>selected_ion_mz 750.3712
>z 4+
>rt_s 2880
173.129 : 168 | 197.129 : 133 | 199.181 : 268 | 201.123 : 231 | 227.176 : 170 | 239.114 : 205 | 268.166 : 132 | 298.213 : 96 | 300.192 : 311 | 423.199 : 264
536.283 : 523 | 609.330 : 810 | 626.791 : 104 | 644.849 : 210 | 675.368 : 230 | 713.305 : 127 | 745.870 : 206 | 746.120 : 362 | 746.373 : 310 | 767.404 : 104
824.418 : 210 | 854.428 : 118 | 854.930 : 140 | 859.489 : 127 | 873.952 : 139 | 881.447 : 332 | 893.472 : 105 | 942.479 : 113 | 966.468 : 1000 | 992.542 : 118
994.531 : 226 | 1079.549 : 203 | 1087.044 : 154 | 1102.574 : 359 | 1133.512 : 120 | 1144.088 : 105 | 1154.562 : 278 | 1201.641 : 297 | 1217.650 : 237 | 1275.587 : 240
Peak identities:
  767.404 y6
  881.447 y7 +N
  994.531 y8 +I
  1154.562 y9 +C[Carbamidomethyl]
  824.418 y14 2+
  873.952 y15 2+ +V
  942.479 y16 2+ +H
  1087.044 y19 2+ +TTS
  239.114 b2 +HT
  713.305 b7
  626.791 b12 2+
  854.428 b17 2+
  745.870 p-H2O 4+
  746.120 p-NH3 4+
  746.373 p-NH3 4+ isotope
  854.930 b17 2+ isotope
Peptide candidates:
#1 HTC[Carbamidomethyl]GGSLITTSHVLTAAHC[Carbamidomethyl]INTNLTYR [90%]
Chemical formula: C126H204N40O41S2 | Neutral mass: 2997.456 Da

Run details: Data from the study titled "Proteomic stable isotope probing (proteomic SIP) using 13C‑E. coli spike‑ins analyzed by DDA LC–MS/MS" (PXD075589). The sample: organism: mouse gut microbiome with Escherichia coli spike-in; material: feces peptides spiked with E. coli peptides; treatment: 13C-labeled E. coli peptide spike-in; dose: 2 atom% 13C. The protease here was trypsin. Spectra were recorded on Orbitrap Fusion using HCD fragmentation.